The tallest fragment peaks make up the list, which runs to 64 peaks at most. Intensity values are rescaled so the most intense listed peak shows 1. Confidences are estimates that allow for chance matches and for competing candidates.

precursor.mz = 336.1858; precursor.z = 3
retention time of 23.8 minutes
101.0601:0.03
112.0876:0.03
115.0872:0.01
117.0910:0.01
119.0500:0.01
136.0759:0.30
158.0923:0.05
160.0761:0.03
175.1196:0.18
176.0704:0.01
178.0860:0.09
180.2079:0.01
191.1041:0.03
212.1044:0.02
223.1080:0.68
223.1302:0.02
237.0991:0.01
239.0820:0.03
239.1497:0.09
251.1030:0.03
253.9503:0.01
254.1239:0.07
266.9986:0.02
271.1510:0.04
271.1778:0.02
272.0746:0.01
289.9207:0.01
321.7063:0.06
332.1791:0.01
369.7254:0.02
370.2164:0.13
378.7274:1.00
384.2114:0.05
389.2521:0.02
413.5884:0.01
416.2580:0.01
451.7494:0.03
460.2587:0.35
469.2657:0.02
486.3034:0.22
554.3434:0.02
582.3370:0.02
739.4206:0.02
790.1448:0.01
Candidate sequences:
#1 SYNRPTLR - very strong, 99%
Chemical formula: C43H71N15O13
Theoretical neutral mass: 1005.5356 Da
Precursor error: -0.0 ppm
Intensity explained: 82%
Backbone bonds with an ion: 6 of 7
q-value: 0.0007
Source protein: Coagulation factor V (F5, O88783)
Organism: Mus musculus
Neutral mass: 1005.536 Da
Order not fixed by the main ion series: T6-L7
Peaks accounted for:
101.0601:0.03 <unknown>
112.0876:0.03 <imm R-NH3>
115.0872:0.01 <unknown>
117.0910:0.01 <unknown>
119.0500:0.01 <unknown>
136.0759:0.30 <imm Y>
158.0923:0.05 <y1-NH3>
160.0761:0.03 <unknown>
175.1196:0.18 <y1>
176.0704:0.01 <unknown>
178.0860:0.09 <unknown>
180.2079:0.01 <unknown>
191.1041:0.03 <unknown>
212.1044:0.02 <unknown>
223.1080:0.68 <a2>
223.1302:0.02 <unknown>
237.0991:0.01 <unknown>
239.0820:0.03 <unknown>
239.1497:0.09 <unknown>
251.1030:0.03 <b2>
253.9503:0.01 <unknown>
254.1239:0.07 <unknown>
266.9986:0.02 <unknown>
271.1510:0.04 <int. NR>
271.1778:0.02 <y2-NH3>
272.0746:0.01 <unknown>
289.9207:0.01 <unknown>
321.7063:0.06 <y5²⁺>
332.1791:0.01 <unknown>
369.7254:0.02 <y6-H2O²⁺>
370.2164:0.13 <y6-NH3²⁺>
378.7274:1.00 <y6²⁺>
384.2114:0.05 <unknown>
389.2521:0.02 <y3>
413.5884:0.01 <unknown>
416.2580:0.01 <unknown>
451.7494:0.03 <y7-NH3²⁺>
460.2587:0.35 <y7²⁺>
469.2657:0.02 <unknown>
486.3034:0.22 <y4>
554.3434:0.02 <unknown>
582.3370:0.02 <unknown>
739.4206:0.02 <y6-NH3>
790.1448:0.01 <unknown>

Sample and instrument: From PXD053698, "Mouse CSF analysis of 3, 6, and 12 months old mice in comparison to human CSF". The study's record names Homo sapiens and Mus musculus. Recorded for this sample: material: cerebrospinal fluid. Protein digestion was performed with trypsin. Fragmentation: HCD; instrument: Q Exactive.